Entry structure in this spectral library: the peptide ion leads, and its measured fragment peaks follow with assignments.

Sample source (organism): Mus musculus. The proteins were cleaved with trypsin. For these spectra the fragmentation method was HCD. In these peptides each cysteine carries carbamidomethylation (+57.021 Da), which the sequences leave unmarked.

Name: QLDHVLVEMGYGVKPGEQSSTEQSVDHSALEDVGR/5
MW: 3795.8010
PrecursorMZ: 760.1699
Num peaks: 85
129.093 10
129.102 96
134.822 9
136.076 65 Y immonium
150.773 10
154.350 10
158.343 10
159.179 10
173.433 59
173.753 10
175.119 13 y1+
178.053 13
189.517 10
193.097 15 GY-CO internal
216.321 12
221.092 12 GY internal
278.114 22 GYG internal
280.707 12
284.127 12 PGE internal
288.148 12 y5++
331.211 71 y3+
349.188 25
353.698 14 b6++
446.238 19 y4+
448.236 11
449.213 18
467.758 22 b8++
476.226 23 b4-H2O+
477.213 23 b4-NH3+
480.219 16
481.206 14
494.237 15 b4+
499.224 12
548.283 14
549.766 20 y10++
565.296 14
575.288 41 y5+
576.285 54 b5-NH3+
593.308 51 b5+
594.303 16
642.818 18 y12++
643.318 19 b11++
688.369 32 y6+
689.364 48 b6-NH3+
698.335 16 y13-NH3++
706.392 50 b6+
743.345 29 y21+++
743.997 15
767.162 15
780.363 17
786.044 25 y22+++
786.369 23
788.423 22 b7-NH3+
805.453 49 b7+
806.474 25
820.395 14
821.886 32 y15++
838.068 23 y24+++
846.429 86 y8+
865.404 30 y16++
892.423 26 y25+++
893.101 15
908.928 24 y17++
911.435 31 y26+++
916.487 23 b8-H2O+
917.470 49 b8-NH3+
918.490 28
934.502 76 b8+
944.427 19
955.437 19
955.787 23
983.497 50 y9+
992.782 17
1049.484 15
1066.495 17
1098.511 50 y10+
1105.514 33 y21-H2O++
1106.000 48 y21-NH3++
1106.488 20
1114.515 100 y21++
1122.575 18 b10+
1245.516 20
1284.620 22 y12+
1285.616 24 b11+
1315.601 17
How sure: near certain

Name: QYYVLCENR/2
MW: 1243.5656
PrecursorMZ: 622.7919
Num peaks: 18
122.264 5
129.219 5
136.076 12 Y immonium
154.031 7
173.437 100
178.432 7
246.124 9
257.212 7
264.136 8 a2+
274.118 9 b2-H2O+
456.184 10
562.306 13
578.242 18 y4+
613.791 9 p-H2O++
691.323 30 y5+
790.395 12 y6+
953.455 28 y7+
954.444 10
How sure: near certain